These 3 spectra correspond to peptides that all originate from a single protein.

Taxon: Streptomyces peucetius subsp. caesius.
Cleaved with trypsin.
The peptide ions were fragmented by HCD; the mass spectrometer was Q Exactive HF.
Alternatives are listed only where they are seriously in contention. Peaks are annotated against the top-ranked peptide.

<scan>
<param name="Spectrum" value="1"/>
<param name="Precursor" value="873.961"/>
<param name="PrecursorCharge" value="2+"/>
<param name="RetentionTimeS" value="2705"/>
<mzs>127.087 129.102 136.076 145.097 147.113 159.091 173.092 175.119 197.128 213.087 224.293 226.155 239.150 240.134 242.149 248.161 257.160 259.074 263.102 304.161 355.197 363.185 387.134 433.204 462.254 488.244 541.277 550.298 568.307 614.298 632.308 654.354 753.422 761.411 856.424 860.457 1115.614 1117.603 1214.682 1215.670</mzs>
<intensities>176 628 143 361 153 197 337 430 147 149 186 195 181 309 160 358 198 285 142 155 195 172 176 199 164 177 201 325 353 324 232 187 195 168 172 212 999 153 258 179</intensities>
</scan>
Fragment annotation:
129.102	y1-H2O
147.113	y1
159.091	imm(W)
213.087	b2-CH4SO
248.161	y2
259.074	b2-H2O
355.197	internal VPSA
363.185	y3
387.134	b3-H2O
462.254	y4
541.277	internal PSAVW
568.307	b5-CH4SO
614.298	b5-H2O
632.308	b5
761.411	y6
1115.614	y10
1214.682	y11
Assignment: EM[Oxidation]QKVPSAVWIVDTK - 99%

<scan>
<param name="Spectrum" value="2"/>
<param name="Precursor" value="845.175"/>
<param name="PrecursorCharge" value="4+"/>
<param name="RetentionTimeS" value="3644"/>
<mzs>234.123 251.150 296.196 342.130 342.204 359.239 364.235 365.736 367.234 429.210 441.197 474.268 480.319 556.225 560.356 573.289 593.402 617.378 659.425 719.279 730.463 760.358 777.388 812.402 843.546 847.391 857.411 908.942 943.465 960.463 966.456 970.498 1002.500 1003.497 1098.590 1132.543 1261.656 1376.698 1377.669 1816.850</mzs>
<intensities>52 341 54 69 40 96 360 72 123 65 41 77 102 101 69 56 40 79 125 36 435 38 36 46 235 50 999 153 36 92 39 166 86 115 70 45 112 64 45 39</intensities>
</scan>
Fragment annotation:
251.150	b2
296.196	internal PVV
342.130	internal PDE
342.204	internal ILD
359.239	y3
364.235	b3
365.736	b7²⁺
367.234	internal PVVA
429.210	y8²⁺
441.197	internal PDEV
474.268	y4
480.319	internal PVVAI
556.225	internal PDEVD
560.356	b5
593.402	internal PVVAIL
659.425	b6
730.463	b7
760.358	y7
843.546	b8
857.411	y8
908.942	y16²⁺
966.456	y17²⁺
970.498	y9
1098.590	y10
1261.656	y11
Assignment: LHIPVVAILDTNC[Carbamidomethyl]DPDEVDYKIPGNDDAIR - 99%

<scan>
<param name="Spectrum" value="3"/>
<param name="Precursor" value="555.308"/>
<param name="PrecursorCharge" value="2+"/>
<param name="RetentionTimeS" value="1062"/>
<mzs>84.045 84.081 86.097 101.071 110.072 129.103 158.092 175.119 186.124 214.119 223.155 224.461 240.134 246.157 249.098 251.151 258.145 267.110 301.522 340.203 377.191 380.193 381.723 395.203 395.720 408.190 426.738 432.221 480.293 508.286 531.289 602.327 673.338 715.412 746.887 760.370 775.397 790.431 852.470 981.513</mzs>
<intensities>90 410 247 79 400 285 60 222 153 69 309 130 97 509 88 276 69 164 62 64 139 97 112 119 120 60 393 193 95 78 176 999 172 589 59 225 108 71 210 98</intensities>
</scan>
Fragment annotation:
84.045	imm(E-H2O)
84.081	imm(K-NH3)
86.097	imm(L/I)
110.072	imm(H)
158.092	y1-NH3
175.119	y1
223.155	internal HI-CO
240.134	b2-H2O
246.157	y2
249.098	internal EH-H2O
251.151	internal HI
258.145	b2
267.110	internal EH
377.191	b3-H2O
380.193	internal EHI
395.203	b3
426.738	y8²⁺
432.221	y4
480.293	a4
508.286	b4
531.289	y5
602.327	y6
715.412	y7
852.470	y8
981.513	y9
Assignment: KEHIAVGEAR - 99%

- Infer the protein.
  Small ribosomal subunit protein uS2 (rpsB, A0ABY6ICF2).

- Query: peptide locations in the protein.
  EMQKVPSAVWIVDTK (154-168), KEHIAVGEAR (169-178), LHIPVVAILDTNCDPDEVDYKIPGNDDAIR (180-209).

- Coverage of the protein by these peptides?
  55 of 300 residues covered (18%).